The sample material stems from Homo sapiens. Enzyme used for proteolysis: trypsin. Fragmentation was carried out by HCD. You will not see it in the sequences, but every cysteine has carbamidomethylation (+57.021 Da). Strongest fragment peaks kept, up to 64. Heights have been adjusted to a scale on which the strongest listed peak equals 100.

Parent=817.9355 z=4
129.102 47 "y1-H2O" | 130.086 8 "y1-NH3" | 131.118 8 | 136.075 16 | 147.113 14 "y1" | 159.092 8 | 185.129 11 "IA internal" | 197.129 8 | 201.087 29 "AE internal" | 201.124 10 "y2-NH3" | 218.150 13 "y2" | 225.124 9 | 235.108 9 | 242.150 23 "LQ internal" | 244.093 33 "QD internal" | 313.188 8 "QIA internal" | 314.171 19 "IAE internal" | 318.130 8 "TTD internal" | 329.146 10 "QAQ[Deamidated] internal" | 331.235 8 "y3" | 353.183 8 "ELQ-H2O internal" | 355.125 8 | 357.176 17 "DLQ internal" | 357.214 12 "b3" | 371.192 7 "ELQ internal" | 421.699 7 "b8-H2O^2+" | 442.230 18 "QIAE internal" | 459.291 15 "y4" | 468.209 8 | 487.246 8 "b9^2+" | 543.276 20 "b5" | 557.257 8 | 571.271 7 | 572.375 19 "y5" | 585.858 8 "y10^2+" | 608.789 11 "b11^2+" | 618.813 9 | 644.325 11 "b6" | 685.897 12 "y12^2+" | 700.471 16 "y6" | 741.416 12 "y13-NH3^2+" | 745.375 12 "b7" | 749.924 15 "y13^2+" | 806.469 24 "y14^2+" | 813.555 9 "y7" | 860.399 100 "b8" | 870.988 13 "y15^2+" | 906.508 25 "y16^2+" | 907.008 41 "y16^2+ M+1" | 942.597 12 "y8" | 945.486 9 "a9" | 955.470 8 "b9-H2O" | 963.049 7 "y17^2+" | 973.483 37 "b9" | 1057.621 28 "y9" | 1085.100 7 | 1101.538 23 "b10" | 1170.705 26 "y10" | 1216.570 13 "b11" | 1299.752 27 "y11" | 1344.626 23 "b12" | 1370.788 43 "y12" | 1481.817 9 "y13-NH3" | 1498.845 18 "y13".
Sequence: KLDGETTDLQDQIAELQAQ[Deamidated]IDELKLQLAK
Estimated probability: 99%
Modifications: deamidation on Q19
Formula: C141H238N36O52
Theoretical neutral mass: 3267.7086 Da
Precursor mass error: +1.3 ppm
Intensity explained: 90%
Protein: Myosin-10 (MYH10, P35580)
Location: 1059-1087
Stretches of unproven order: K1-D3, G4-E5